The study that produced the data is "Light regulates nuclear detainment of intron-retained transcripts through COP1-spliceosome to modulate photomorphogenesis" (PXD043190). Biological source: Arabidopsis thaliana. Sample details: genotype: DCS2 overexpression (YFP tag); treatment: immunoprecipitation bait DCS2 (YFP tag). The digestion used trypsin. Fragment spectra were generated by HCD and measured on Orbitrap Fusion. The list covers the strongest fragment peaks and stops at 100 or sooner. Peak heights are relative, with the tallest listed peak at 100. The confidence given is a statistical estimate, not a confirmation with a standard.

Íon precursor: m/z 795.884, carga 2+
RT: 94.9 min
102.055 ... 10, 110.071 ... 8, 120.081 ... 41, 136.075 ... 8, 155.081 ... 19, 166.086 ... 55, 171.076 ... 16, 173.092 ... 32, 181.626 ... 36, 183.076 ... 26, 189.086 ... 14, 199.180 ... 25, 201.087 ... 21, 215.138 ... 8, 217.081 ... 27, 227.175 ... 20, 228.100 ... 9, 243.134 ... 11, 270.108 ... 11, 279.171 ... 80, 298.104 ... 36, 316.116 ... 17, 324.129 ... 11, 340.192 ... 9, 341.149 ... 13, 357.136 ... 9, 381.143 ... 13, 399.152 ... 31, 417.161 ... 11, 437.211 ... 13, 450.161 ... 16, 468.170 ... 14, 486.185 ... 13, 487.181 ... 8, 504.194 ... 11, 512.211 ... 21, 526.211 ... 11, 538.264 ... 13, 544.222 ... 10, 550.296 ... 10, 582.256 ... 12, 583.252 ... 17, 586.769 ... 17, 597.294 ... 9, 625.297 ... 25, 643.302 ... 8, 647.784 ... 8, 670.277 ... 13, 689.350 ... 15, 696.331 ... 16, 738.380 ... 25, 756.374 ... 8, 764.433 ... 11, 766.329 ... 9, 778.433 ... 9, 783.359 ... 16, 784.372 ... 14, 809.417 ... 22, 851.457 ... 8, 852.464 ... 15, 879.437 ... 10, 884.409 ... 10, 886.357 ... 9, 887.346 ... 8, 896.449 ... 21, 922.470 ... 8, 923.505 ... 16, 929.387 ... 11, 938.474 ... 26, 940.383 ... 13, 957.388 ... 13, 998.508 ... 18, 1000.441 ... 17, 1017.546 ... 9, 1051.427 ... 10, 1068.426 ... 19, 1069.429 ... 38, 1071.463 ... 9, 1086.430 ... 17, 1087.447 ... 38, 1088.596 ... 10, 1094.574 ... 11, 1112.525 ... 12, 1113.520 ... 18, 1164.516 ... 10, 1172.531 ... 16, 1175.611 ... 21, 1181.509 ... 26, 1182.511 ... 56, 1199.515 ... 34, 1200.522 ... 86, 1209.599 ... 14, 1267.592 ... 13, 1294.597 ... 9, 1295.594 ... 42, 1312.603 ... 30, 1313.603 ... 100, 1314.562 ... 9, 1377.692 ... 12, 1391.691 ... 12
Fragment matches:
a1	102.055
Imm-H	110.071
Imm-F	120.081
y1	166.086
a2	173.092
b2-H2O	183.076
b2	201.087
y2	279.171
b3-H2O	298.104
b3	316.116
internal-GHE	324.129
b4-H2O	399.152
b4	417.161
internal-GHEL	437.211
b5-H2O	486.185
b5	504.194
b10	957.388
b11-H2O	1068.426
b11	1086.430
b12-H2O	1181.509
b12	1199.515
b13-H2O	1294.597
b13	1312.603
What it could be:
* EADTSASTGHELLLF, probability 0.99
Mods: none
Elemental formula: C69H107N17O26
Share of listed intensity explained: 30%
Bond coverage: 9 of 14
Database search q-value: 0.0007
Peptide ends: one end was not made by the enzyme